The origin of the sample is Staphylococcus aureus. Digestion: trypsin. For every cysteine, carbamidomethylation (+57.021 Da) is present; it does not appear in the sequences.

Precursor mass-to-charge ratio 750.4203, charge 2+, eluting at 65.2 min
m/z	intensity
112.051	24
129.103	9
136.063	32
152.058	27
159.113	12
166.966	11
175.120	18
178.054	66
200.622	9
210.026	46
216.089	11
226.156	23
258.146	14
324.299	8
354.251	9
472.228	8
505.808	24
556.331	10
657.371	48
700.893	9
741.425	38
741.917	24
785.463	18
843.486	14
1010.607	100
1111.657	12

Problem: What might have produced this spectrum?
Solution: VGTMTPKKPNSALR (99%)

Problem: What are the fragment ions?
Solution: a2+ (129.10), y1+ (175.12), internal PK (226.16), b3+ (258.15), internal PKK (354.25), b5-H2O+ (472.23), y9++ (505.81), y10++ (556.33), y6+ (657.37), y13++ (700.89), precursor-H2O++ (741.43), precursor-NH3++ (741.92), y7+ (785.46), b8+ (843.49), y9+ (1010.61), y10+ (1111.66)

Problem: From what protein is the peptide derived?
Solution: Small ribosomal subunit protein uS12 (rpsL, P0A0G7), residues 50 to 63.

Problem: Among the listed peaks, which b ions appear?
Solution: b3 and b8.

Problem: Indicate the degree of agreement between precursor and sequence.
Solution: -2.0 ppm, based on a calculated m/z of 750.4218.